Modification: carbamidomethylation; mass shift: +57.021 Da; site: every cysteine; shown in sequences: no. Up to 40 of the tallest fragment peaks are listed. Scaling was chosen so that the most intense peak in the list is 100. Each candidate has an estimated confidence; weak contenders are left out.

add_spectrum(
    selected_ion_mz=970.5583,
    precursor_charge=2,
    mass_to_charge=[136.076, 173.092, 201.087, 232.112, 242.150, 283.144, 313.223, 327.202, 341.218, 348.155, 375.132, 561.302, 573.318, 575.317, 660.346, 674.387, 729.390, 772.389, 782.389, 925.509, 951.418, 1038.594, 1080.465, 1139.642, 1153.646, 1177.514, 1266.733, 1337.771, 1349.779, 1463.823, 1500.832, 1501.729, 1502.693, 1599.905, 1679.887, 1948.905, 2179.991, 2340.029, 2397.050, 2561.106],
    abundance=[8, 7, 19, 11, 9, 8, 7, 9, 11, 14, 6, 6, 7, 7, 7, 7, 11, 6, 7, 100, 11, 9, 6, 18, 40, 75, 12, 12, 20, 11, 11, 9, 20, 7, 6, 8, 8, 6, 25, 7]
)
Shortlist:
1) IGAVVYALPEDLVEVKPK (prob. 0.90)
Modified residues: none
Chemical formula: C91H150N20O26
Monoisotopic mass: 1939.1030 Da
Explained intensity: 22%
Bonds covered: 6 of 17
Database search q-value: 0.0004
Order not fixed by the main ion series: I1-A3, P9-K18
Peak identities:
ion	m/z
y10	1153.646
y11 +L	1266.733
y12 +A	1337.771
y13 +Y	1500.832
y14 +V	1599.905
b3 +IGA	242.150
b4 +V	341.218
b7 +VYA	674.387
a4	313.223
int(GAVV)	327.202
immonium Y	136.076

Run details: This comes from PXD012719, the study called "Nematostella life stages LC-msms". The biological material was derived from Nematostella vectensis. The digestion used trypsin. The instrument used was Q Exactive. Charge deconvolution was applied to those fragments whose charge was readable.